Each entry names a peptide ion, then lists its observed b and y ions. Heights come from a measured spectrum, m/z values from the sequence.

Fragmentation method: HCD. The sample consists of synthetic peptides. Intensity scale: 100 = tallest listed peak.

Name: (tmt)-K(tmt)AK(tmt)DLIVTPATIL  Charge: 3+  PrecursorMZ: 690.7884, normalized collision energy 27
132.1019 5 y1
245.1860 29 y2
346.2336 3 y3
514.3235 22 y5
565.8787 14 b4²⁺
615.3712 5 y6
622.4207 3 b5²⁺
678.9627 15 b6²⁺
728.4969 34 b7²⁺
779.0208 95 b8²⁺
863.0657 44 b10²⁺
913.5895 100 b11²⁺
970.1316 7 b12²⁺

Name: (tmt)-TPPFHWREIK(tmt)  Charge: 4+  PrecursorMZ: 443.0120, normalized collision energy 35
331.2179 75 b1
366.5521 30 y6³⁺
376.2757 16 y1
384.5486 2 b7³⁺
387.7554 7 y4²⁺
405.2290 3 b5²⁺
427.5628 3 b8³⁺
428.2707 7 b2
447.9258 2 y8³⁺
480.2767 10 y9³⁺
480.7950 80 y5²⁺
489.3598 4 y2
549.3245 100 y6²⁺
618.4024 4 y3
622.8587 34 y7²⁺
671.3851 19 y8²⁺
672.3918 24 b4
719.9115 2 y9²⁺

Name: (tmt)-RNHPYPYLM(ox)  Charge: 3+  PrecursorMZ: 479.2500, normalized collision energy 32
166.0532 43 y1
279.1373 9 y2
319.1902 5 b3²⁺
367.7166 5 b4²⁺
449.2483 67 b5²⁺
497.7747 35 b6²⁺
500.3142 2 b2
539.2534 1 y4
579.3063 100 b7²⁺
635.8483 17 b8²⁺
637.3732 10 b3
897.4893 8 b5
1157.6053 2 b7

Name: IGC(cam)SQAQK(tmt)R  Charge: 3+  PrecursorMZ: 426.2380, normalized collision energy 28
171.1128 4 b2
175.1190 6 y1
330.7213 1 y3²⁺
366.2399 3 y4²⁺
430.2692 3 y5²⁺
473.7852 16 y6²⁺
553.8005 25 y7²⁺
582.3113 100 y8²⁺

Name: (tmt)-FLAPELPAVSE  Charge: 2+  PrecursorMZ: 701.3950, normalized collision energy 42
148.0604 9 y1
235.0925 15 y2
334.1609 1 y3
377.2386 23 b1
490.3227 39 b2
502.2508 2 y5
561.3598 81 b3
658.4125 3 b4
787.4551 100 b5
900.5392 45 b6
997.5920 2 b7
1068.6292 3 b8

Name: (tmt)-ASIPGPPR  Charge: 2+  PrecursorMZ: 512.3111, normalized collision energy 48
175.1190 23 y1
272.1717 8 y2
301.2073 38 b1
369.2245 13 y3
388.2393 100 b2
426.2459 7 y4
501.3234 83 b3
523.2987 38 y5
598.3762 7 b4
636.3828 4 y6
655.3976 54 b5
723.4148 6 y7

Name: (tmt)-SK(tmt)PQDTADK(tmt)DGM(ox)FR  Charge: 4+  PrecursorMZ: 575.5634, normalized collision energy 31
175.1190 13 y1
317.2022 3 b1
337.7337 33 b2²⁺
450.2894 3 b4²⁺
499.7682 33 y6²⁺
507.8029 67 b5²⁺
526.2442 30 y4
542.5979 3 y12³⁺
592.0032 100 b10³⁺
611.0103 10 b11³⁺
643.3240 33 y9²⁺
651.3587 47 b8²⁺
660.0222 17 b12³⁺
661.6838 3 y13³⁺
709.0449 20 b13³⁺
813.3932 17 y12²⁺